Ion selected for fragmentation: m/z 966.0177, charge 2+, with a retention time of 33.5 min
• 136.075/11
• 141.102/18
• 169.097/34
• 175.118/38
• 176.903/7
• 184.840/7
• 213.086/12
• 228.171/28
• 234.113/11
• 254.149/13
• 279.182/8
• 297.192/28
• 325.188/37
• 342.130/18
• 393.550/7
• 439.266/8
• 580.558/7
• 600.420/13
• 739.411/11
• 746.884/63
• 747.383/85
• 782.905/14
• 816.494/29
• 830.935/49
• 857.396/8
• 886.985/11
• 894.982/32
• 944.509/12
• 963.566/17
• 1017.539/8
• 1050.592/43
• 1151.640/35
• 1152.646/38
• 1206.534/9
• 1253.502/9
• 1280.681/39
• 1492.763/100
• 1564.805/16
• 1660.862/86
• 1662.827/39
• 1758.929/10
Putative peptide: [+43.0058]-VKPAPDETSFSEALLKR (confident)
Modified residues: carbamylation on the N-terminus; Calculated monoisotopic mass: 1930.0160 Da; Explained intensity: 75%; Bonds covered: 10 of 16; Taxon: Homo sapiens; Measured neutral mass: 1930.021 Da; Residues whose order the peaks leave open: P3-A4, P5-D6, S11-E12, A13-K16
Annotated peaks: 1492.763 -> y13, 1660.862 -> y15, 747.383 -> y13++ 13C, 746.884 -> y13++, 830.935 -> y15++, 1050.592 -> y9, 1280.681 -> y11, 1152.646 -> y10 13C, 175.118 -> y1, 1151.640 -> y10, 169.097 -> internal-PA, 894.982 -> y16++, 816.494 -> y7, 297.192 -> internal-KPA, 141.102 -> internal-PA-CO, 342.130 -> internal-PDE, 963.566 -> y8, 600.420 -> y5, 254.149 -> b2-NH3, 213.086 -> internal-PD, 439.266 -> b4

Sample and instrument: The sample derives from Homo sapiens. The sample: material: lung tissue; clinical group: adjacent non-tumor lung; method: label-free LC-MS/MS, Q Exactive, basic reversed-phase fractionation; fraction: bRPLC fraction 07. Proteolysis was carried out with trypsin. Fragment ions were generated by HCD.